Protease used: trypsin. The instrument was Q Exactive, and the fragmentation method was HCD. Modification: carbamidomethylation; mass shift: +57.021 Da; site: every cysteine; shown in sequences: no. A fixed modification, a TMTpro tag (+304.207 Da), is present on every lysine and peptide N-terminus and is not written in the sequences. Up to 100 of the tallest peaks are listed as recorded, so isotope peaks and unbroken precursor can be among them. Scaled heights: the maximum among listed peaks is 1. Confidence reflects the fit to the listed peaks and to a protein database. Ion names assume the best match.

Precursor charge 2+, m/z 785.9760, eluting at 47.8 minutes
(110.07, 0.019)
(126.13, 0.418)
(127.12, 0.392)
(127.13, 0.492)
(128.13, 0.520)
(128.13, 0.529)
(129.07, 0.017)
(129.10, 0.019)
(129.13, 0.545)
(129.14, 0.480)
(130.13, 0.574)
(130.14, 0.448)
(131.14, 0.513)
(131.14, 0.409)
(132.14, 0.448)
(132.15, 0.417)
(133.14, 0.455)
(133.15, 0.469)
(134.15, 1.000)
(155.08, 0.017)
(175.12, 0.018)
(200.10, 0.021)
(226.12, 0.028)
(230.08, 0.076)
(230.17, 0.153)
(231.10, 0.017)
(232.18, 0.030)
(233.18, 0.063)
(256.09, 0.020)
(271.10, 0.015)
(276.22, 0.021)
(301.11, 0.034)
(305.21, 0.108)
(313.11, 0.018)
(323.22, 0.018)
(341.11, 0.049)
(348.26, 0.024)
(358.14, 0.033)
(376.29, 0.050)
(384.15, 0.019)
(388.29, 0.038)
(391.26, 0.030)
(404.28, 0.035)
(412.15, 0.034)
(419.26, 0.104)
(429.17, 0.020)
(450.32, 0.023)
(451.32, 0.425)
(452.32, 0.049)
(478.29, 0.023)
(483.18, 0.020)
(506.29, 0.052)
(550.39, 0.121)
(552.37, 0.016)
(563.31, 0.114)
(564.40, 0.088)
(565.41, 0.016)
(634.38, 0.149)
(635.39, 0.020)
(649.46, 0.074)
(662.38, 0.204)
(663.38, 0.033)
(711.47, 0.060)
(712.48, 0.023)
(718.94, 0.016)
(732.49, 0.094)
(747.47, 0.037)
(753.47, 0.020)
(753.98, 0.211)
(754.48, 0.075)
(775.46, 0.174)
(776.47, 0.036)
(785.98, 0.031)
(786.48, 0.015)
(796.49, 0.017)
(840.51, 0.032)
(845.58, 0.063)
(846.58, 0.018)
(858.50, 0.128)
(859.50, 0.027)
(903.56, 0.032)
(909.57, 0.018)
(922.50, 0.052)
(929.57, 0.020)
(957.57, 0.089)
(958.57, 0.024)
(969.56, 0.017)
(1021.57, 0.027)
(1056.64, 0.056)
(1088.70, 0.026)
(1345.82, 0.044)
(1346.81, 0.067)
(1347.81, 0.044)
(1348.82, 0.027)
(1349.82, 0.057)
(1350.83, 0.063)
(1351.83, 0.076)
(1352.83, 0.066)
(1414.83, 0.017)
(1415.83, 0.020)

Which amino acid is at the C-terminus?
Lysine, written K.

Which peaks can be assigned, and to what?
* 126.13 = tag reporter
* 127.12 = tag reporter
* 127.13 = tag reporter
* 128.13 = tag reporter
* 128.13 = tag reporter
* 129.13 = tag reporter
* 129.14 = tag reporter
* 130.13 = tag reporter
* 130.14 = tag reporter
* 131.14 = tag reporter
* 131.14 = tag reporter
* 132.14 = tag reporter
* 132.15 = tag reporter
* 133.14 = tag reporter
* 133.15 = tag reporter
* 134.15 = tag reporter
* 305.21 = intact tag
* 391.26 = a1
* 419.26 = b1
* 451.32 = y1
* 452.32 = y1 isotope
* 478.29 = a2
* 506.29 = b2
* 550.39 = y2
* 563.31 = b3
* 634.38 = a4
* 635.39 = a4 isotope
* 649.46 = y3
* 662.38 = b4
* 663.38 = b4 isotope
* 732.49 = y4-CH4SO
* 747.47 = a5
* 753.98 = parent-CH4SO^2
* 754.48 = parent-CH4SO^2 isotope
* 775.46 = b5
* 776.47 = b5 isotope
* 785.98 = parent^2
* 786.48 = parent^2 isotope
* 796.49 = y4
* 845.58 = y5-CH4SO
* 846.58 = y5-CH4SO isotope
* 858.50 = b6-CH4SO
* 859.50 = b6-CH4SO isotope
* 909.57 = y5
* 922.50 = b6
* 957.57 = b7-CH4SO
* 958.57 = b7-CH4SO isotope
* 1021.57 = b7
* 1056.64 = b8-CH4SO
* 1088.70 = y8-CH4SO

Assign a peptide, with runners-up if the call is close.
NSGVLM[+15.9949]VVK
Estimated probability: 99%

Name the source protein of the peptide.
COX assembly mitochondrial protein homolog (CMC1, Q7Z7K0), residues 44 to 52.

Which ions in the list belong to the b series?
b1, b2, b3, b4, b5, b6 and b7.

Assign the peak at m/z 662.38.
m/z 662.38 is assigned as b4, that is, the first 4 residues (NSGV), charge 1+.